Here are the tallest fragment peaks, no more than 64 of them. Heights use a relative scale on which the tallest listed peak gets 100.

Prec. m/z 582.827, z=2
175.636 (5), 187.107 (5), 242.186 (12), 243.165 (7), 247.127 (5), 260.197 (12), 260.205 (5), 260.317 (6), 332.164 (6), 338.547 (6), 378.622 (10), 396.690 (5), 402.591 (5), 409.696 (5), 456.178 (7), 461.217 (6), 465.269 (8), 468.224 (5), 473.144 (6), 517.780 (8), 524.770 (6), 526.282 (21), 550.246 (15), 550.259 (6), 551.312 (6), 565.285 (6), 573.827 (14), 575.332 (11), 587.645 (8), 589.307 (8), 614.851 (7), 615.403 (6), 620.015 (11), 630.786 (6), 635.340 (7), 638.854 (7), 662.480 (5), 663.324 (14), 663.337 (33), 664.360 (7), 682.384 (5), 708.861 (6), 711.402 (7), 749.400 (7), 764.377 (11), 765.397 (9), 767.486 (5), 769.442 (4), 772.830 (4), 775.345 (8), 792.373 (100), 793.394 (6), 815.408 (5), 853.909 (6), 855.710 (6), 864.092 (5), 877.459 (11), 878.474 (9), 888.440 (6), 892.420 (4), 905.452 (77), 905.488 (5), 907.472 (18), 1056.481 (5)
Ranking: {"RDFMLELKL": 0.90}
PTMs: none | Elemental formula: C53H89N13O14S | Calculated mass: 1163.6373 Da | Explained intensity: 46% | Bonds covered: 4 of 8
Peak annotations: y2-H2O at 242.186, y2-NH3 at 243.165, y2 at 260.197, b5++ at 332.164, b6++ at 396.690, b4 at 550.246, prec-H2O++ at 573.827, y5 at 615.403, b5 at 663.324, a6 at 764.377, b6-NH3 at 775.345, b6 at 792.373, a7 at 877.459, b7-NH3 at 888.440, b7 at 905.452

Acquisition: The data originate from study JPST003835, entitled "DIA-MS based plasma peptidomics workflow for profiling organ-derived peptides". Taxonomy: Mus musculus. Recorded for this sample: material: plasma; extract: endogenous peptide extract. Peptides analyzed as is, no protease digest. The instrument was timsTOF HT.